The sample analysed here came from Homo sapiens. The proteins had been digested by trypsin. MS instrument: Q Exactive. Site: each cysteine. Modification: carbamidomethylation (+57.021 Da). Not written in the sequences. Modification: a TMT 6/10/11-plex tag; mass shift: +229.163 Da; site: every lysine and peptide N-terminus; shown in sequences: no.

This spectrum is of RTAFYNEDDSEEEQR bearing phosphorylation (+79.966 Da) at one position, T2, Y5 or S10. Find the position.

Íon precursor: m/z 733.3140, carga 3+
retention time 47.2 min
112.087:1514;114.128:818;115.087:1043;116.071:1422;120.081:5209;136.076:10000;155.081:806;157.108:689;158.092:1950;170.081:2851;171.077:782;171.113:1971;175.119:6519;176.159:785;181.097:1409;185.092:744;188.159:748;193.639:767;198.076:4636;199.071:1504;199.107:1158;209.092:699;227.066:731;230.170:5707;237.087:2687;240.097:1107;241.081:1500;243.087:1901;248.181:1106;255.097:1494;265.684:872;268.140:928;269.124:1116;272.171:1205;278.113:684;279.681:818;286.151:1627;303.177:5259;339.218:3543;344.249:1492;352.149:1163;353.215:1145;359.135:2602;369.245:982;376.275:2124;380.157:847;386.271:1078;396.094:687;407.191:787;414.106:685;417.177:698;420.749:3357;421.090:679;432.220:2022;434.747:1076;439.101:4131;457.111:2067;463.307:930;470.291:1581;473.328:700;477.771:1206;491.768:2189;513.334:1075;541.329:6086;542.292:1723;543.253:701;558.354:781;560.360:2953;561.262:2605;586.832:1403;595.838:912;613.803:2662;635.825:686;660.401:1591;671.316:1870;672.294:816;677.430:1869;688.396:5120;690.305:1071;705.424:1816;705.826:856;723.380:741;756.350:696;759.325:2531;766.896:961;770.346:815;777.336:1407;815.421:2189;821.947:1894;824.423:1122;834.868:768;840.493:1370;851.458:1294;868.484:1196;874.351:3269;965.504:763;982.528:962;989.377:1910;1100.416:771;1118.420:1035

Modification at S10 explains b6++ at 491.768, b8++ at 613.803 and b9++ at 671.316; modification at Y5 does not. The modification must be on S10, not on T2, to fit b6++ at 491.768, b8++ at 613.803 and b9++ at 671.316. Localized to S10: RTAFYNEDDS[+79.9663]EEEQR.

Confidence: secure, 99%
Assigned peaks: 175.12 -> y1+; 303.18 -> y2+; 432.22 -> y3+; 561.26 -> y4+; 690.31 -> y5+; 386.27 -> b1+; 193.64 -> b1++; 558.35 -> b3+; 279.68 -> b3++; 705.42 -> b4+; 353.22 -> b4++; 868.48 -> b5+; 434.75 -> b5++; 982.53 -> b6+; 491.77 -> b6++; 613.80 -> b8++; 671.32 -> b9++; 157.11 -> y1-H2O+; 158.09 -> y1-NH3+; 286.15 -> y2-NH3+; 543.25 -> y4-H2O+; 672.29 -> y5-H2O+; 759.33 -> y6-H3PO4+; 874.35 -> y7-H3PO4+; 989.38 -> y8-H3PO4+; 1118.42 -> y9-H3PO4+; 470.29 -> b2-NH3+; 541.33 -> b3-NH3+; 688.40 -> b4-NH3+; 851.46 -> b5-NH3+; 965.50 -> b6-NH3+; 705.83 -> b10-H3PO4++; 770.35 -> b11-H3PO4++; 834.87 -> b12-H3PO4++; 677.43 -> a4+; 840.49 -> a5+; 278.11 -> int YN; 112.09 -> imm. R-NH3; 120.08 -> imm. F; 136.08 -> imm. Y; 230.17 -> tag ion